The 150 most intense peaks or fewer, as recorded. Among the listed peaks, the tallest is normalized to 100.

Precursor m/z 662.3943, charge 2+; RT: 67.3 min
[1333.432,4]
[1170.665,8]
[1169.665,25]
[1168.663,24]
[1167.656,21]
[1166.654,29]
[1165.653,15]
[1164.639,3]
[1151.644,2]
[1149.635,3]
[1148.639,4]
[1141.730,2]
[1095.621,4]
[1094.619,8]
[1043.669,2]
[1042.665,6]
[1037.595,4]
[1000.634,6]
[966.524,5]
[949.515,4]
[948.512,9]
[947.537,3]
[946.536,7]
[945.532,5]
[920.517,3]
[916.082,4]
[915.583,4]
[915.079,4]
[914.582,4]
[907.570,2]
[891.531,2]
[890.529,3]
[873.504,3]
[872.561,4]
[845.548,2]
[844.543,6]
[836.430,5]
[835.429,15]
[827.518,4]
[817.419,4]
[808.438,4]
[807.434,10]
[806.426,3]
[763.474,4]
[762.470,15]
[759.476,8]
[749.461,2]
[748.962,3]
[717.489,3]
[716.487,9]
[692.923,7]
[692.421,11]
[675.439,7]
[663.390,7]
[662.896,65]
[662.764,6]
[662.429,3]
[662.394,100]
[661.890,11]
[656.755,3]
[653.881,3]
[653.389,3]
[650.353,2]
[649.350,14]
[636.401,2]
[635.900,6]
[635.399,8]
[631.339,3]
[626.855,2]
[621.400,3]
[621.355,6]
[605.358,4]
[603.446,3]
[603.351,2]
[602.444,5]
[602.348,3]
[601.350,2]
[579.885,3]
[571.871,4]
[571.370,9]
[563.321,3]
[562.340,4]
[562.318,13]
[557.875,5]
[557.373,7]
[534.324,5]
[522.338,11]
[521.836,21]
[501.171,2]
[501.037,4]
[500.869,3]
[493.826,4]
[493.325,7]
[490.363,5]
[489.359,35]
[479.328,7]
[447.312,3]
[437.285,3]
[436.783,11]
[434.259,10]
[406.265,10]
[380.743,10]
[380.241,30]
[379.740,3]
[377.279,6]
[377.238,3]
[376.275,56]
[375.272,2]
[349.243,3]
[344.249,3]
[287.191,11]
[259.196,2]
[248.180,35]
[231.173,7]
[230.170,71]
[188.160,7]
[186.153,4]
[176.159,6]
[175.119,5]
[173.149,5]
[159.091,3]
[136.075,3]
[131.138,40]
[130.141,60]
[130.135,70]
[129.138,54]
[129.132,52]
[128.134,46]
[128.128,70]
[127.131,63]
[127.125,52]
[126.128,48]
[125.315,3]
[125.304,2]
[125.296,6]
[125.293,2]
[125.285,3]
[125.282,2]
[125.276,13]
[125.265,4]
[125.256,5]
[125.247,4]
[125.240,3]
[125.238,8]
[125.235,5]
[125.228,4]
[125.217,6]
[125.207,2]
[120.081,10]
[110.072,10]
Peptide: (tmt)-GFQSWLK(tmt)
ID confidence: confident, 99%
Modifications: a TMT 6/10/11-plex tag on the N-terminus and a TMT 6/10/11-plex tag on K7; Formula: C58[13C]8H100N12[15N]2O14; Calculated mass: 1322.7753 Da; Precursor error: -0.9 ppm; Explained intensity: 63%; Backbone bonds with an ion: 6 of 6; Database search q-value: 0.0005; Source protein: Ezrin a (ezra, A0A8C5ASW2); Location: 54-60; Measured neutral mass: 1322.774 Da; Residues whose order the peaks leave open: none
Peak assignments: 662.394 prec++; 230.170 intact tag; 130.135 reporter; 128.128 reporter; 662.896 prec++ iso1; 127.131 reporter; 130.141 reporter; 376.275 y1; 129.138 reporter; 127.125 reporter; 129.132 reporter; 126.128 reporter; 128.134 reporter; 131.138 reporter; 489.359 y2; 835.429 b5; 762.470 y4; 649.350 b4; 562.318 b3; 287.191 b1; 807.434 a5; 434.259 b2; 120.081 imm. F; 406.265 a2; 948.512 b6; 231.173 intact tag iso1; 675.439 y3; 377.279 y1 iso1; 621.355 a4; 534.324 a3; 490.363 y2 iso1; 836.430 b5 iso1; 1037.595 y6; 763.474 y4 iso1; 808.438 a5 iso1; 817.419 b5-H2O; 949.515 b6 iso1; 890.529 y5; 653.881 prec-NH3++; 631.339 b4-H2O; 653.389 prec-H2O++; 873.504 y5-NH3; 159.091 imm. W; 920.517 a6; 563.321 b3 iso1; 650.353 b4 iso1; 891.531 y5 iso1; 259.196 a1
Likely interfering peptide: (tmt)-GK(tmt)DLIGVQNLLK(tmt) [z=3] - 602.444 y3; 716.487 y4; 759.476 b3; 844.543 y5; 872.561 b4; 1000.634 y7; 1042.665 b6; 1141.730 b7

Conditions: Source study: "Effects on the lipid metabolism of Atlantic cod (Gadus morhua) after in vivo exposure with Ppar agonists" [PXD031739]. organism=Gadus morhua. Conditions of this sample: material: liver. Digestion protease: trypsin. Instrument used: Q Exactive. Fragmentation used: HCD.